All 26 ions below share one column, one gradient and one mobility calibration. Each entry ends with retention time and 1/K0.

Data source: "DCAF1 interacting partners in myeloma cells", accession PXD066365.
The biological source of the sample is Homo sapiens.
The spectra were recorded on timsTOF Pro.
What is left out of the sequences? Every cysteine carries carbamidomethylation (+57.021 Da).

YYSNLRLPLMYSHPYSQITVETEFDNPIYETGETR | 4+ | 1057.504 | 103.9 min | 1.032
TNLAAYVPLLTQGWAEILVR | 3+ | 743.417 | 118.2 min | 0.986
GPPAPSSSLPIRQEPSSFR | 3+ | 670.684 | 63.1 min | 0.841
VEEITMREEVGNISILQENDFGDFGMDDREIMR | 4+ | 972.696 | 103.8 min | 1.094
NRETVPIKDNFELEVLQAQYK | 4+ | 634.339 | 85.9 min | 0.912
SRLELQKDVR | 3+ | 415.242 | 32.9 min | 0.761
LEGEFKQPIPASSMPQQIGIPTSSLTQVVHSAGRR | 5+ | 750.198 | 91.0 min | 0.956
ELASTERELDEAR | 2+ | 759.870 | 46.1 min | 1.027
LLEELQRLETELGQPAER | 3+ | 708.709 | 99.7 min | 0.880
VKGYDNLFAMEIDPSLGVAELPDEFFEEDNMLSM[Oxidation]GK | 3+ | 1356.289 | 115.6 min | 1.213
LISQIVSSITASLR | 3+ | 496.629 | 106.7 min | 0.824
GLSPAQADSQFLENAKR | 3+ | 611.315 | 65.0 min | 0.845
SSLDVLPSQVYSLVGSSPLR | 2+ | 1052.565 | 107.0 min | 1.196
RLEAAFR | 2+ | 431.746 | 33.8 min | 0.776
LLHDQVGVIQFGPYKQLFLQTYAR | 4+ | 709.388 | 98.9 min | 0.965
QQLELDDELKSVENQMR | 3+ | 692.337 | 90.3 min | 0.925
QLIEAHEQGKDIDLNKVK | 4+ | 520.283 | 48.8 min | 0.794
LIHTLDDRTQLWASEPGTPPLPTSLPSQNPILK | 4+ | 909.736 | 97.7 min | 1.098
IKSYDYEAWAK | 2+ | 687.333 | 58.2 min | 0.952
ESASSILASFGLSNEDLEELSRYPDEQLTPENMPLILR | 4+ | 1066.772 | 114.9 min | 1.157
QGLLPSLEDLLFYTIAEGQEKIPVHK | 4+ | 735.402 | 115.7 min | 0.943
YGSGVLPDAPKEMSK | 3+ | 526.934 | 55.1 min | 0.815
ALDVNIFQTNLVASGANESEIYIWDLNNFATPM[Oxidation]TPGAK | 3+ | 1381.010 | 115.0 min | 1.261
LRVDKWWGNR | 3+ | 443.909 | 55.6 min | 0.756
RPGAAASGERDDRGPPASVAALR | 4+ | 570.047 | 40.9 min | 0.840
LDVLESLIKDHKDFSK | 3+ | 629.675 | 82.0 min | 0.889